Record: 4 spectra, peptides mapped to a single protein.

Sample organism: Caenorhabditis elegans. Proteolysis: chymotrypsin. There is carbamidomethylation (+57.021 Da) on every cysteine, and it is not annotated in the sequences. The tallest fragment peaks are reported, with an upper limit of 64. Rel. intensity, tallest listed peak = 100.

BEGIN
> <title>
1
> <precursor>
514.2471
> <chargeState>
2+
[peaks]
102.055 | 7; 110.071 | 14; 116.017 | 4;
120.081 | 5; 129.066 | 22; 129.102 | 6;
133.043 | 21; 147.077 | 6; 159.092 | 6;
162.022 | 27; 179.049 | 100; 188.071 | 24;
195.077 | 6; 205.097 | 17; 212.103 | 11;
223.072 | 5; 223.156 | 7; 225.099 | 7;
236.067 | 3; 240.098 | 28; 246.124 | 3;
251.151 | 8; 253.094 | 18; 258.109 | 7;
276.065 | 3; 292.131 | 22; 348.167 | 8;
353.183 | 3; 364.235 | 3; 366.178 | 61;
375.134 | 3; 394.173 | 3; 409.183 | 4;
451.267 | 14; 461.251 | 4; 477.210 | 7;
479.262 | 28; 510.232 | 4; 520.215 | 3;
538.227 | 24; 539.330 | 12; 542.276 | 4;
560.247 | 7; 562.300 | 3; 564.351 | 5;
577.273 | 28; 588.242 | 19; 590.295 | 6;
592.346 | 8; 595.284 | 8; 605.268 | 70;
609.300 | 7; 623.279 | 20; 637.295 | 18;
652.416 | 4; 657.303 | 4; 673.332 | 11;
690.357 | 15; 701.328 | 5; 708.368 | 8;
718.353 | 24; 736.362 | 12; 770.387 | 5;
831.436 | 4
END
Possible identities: {"EQLDHIIC": "99%"}
Peak identities:
y1: 179.049
y2: 292.131
y4: 542.276
y5: 657.303
y6: 770.387
b2: 258.109
b5: 623.279
b6: 736.362
b2-H2O: 240.098
b3-H2O: 353.183
b5-H2O: 605.268
b6-H2O: 718.353
b7-H2O: 831.436
a1: 102.055
a5: 595.284
a6: 708.368
int HII: 364.235
int LDH: 366.178
int LDHI: 479.262
Imm-H: 110.071
Imm-C(cam): 133.043

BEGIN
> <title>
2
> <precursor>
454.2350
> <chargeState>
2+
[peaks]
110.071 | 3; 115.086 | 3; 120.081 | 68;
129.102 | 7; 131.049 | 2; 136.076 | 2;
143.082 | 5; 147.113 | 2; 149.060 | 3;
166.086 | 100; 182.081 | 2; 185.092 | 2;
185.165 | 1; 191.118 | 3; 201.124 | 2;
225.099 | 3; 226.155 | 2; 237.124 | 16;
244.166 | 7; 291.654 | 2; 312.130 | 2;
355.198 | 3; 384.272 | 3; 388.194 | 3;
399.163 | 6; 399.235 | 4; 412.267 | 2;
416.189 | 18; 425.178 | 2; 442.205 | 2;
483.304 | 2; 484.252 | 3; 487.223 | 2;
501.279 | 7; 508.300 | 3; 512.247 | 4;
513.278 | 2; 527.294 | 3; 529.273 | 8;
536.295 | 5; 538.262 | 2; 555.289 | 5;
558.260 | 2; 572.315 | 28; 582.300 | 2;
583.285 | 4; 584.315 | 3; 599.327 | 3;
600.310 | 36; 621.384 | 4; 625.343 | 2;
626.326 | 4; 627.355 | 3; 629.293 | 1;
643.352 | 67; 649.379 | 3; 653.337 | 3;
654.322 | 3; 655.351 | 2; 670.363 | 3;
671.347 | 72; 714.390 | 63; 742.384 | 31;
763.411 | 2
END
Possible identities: {"SGDRLAAAF": "99%"}
Peak identities:
y1: 166.086
y2: 237.124
y7: 763.411
b4: 416.189
b5: 529.273
b6: 600.310
b7: 671.347
b8: 742.384
b4-NH3: 399.163
b5-NH3: 512.247
b6-H2O: 582.300
b6-NH3: 583.285
b6-H2O++: 291.654
b7-H2O: 653.337
b7-NH3: 654.322
a4: 388.194
a5: 501.279
a6: 572.315
a7: 643.352
a8: 714.390
int AA-CO: 115.086
int AA: 143.082
int RLAA: 412.267
Imm-F: 120.081

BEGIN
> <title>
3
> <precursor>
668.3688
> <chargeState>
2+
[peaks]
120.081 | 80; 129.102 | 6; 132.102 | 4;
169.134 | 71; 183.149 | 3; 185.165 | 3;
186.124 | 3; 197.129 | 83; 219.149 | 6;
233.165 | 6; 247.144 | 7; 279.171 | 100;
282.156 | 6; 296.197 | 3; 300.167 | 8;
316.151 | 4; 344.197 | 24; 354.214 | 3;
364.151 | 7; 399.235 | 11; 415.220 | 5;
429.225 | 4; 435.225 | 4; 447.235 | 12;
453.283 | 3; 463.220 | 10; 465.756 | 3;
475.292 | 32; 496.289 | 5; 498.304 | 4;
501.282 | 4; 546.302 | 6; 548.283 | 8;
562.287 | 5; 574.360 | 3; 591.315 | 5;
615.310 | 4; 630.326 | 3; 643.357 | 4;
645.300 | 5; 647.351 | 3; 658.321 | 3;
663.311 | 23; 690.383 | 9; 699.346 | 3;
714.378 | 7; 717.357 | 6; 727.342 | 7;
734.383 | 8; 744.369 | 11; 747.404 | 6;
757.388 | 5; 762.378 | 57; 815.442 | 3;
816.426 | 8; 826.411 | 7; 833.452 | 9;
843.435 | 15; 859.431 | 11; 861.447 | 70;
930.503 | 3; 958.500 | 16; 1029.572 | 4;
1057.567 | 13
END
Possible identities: {"NGKFTDVVPVFL": "99%"}
Peak identities:
y1: 132.102
y2: 279.171
y4: 475.292
y5: 574.360
b3: 300.167
b4: 447.235
b5: 548.283
b6: 663.311
b7: 762.378
b8: 861.447
b9: 958.500
b10: 1057.567
b3-H2O: 282.156
b4-H2O: 429.225
b6-H2O: 645.300
b7-H2O: 744.369
b8-H2O: 843.435
a7: 734.383
a8: 833.452
a9: 930.503
a10: 1029.572
int VP-CO: 169.134
int GK: 186.124
int VP: 197.129
int VF-CO: 219.149
int VF: 247.144
int VVP: 296.197
int TDV: 316.151
int PVF: 344.197
int FTD: 364.151
int TDVV: 415.220
int FTDV: 463.220
Imm-F: 120.081

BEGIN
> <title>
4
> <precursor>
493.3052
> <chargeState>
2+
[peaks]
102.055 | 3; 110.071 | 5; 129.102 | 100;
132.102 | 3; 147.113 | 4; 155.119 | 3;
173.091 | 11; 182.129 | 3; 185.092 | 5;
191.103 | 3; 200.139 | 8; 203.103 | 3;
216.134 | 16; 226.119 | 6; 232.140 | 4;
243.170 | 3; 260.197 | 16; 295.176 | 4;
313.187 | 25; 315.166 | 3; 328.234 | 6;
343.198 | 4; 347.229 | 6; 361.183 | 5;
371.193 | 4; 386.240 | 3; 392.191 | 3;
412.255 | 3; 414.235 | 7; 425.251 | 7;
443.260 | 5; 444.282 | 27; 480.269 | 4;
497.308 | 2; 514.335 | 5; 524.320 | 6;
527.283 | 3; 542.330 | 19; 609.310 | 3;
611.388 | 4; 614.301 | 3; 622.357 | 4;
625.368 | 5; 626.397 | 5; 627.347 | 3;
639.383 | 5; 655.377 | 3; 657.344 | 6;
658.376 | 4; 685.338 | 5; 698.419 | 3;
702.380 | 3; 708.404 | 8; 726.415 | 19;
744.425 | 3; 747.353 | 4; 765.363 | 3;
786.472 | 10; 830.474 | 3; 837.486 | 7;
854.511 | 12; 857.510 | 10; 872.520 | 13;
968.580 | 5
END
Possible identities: {"KAKDVPSKL": "99%"}
Peak identities:
y1: 132.102
y2: 260.197
y3: 347.229
y4: 444.282
y6: 658.376
y7: 786.472
y8: 857.510
b2: 200.139
b3: 328.234
b4: 443.260
b5: 542.330
b6: 639.383
b7: 726.415
b8: 854.511
y2-NH3: 243.170
b2-H2O: 182.129
b4-H2O: 425.251
b5-H2O: 524.320
b6-NH3: 622.357
b7-H2O: 708.404
b8-NH3: 837.486
a5: 514.335
a6: 611.388
a7: 698.419
int PSK-H2O: 295.176
int PSK: 313.187
int AKD: 315.166
int KDV: 343.198
int VPSK: 412.255
int AKDV: 414.235

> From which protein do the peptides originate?
Probable 3-ketoacyl-CoA thiolase (hadb-1, P34255).

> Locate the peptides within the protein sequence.
EQLDHIIC (68-75), KAKDVPSKL (160-168), SGDRLAAAF (198-206), NGKFTDVVPVFL (230-241).

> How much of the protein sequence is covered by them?
Covered residues: 38/448 (8%).